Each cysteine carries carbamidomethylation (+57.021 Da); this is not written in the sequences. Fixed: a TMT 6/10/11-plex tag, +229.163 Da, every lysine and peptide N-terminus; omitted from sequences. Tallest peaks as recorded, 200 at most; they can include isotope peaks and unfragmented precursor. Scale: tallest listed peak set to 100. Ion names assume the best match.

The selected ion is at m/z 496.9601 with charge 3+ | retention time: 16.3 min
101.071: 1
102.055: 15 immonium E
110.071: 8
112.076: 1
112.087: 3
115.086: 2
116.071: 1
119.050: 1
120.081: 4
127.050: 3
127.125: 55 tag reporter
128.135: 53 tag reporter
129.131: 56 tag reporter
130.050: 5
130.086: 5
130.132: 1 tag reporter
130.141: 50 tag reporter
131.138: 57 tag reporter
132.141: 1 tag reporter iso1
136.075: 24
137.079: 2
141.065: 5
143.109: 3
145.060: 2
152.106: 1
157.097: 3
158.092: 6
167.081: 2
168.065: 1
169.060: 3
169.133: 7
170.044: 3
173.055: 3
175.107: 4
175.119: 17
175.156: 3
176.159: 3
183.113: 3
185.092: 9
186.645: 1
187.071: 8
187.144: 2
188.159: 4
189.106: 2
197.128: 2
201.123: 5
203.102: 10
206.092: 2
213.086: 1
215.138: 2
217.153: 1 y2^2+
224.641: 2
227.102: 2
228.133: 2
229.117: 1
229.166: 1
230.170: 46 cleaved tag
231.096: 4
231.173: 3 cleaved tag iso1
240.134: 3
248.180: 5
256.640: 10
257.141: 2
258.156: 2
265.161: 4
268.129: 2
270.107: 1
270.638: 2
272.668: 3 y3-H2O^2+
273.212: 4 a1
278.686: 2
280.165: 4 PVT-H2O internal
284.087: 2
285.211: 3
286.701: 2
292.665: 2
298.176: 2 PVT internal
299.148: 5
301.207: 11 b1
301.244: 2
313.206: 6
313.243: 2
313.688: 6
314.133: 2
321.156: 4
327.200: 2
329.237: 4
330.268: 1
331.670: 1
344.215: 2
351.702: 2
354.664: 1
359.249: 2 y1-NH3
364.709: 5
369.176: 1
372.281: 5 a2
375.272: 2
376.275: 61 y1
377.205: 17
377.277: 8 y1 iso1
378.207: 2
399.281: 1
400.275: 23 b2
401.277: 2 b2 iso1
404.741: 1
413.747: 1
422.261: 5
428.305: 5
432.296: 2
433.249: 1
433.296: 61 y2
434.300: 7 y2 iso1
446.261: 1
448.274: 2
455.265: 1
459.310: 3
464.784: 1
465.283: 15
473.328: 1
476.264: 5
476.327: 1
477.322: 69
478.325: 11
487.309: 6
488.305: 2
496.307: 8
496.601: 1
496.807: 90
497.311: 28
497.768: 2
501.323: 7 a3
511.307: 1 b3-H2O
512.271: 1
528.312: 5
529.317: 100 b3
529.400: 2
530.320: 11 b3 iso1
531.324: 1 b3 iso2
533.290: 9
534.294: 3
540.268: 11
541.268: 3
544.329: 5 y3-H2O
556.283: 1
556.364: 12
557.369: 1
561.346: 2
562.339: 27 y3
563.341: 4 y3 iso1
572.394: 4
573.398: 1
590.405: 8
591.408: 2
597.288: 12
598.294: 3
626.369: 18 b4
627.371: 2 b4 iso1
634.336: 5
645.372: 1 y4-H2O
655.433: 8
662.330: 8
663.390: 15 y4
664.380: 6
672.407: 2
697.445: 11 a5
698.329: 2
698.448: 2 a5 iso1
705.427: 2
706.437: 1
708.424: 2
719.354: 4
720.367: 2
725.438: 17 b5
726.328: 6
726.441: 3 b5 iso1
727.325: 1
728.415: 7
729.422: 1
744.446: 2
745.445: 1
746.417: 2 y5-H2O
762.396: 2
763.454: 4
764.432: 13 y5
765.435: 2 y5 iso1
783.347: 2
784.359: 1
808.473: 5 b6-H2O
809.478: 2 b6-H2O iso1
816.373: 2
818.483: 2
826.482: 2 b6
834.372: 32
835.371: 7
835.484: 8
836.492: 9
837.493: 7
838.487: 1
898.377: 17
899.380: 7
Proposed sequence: AVEPVTTEGK, probability 99%
Mods: only the fixed ones | Molecular formula: C60[13C]8H115N13[15N]2O21 | Error: -1.1 ppm | Intensity explained: 49% | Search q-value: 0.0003 | Measured neutral mass: 1487.858 Da | Residues the ladder does not order: none

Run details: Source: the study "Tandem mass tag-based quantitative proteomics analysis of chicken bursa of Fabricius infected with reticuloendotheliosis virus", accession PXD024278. Biological source: Gallus gallus. Proteins were proteolysed with trypsin. Measured on Q Exactive Plus (HCD).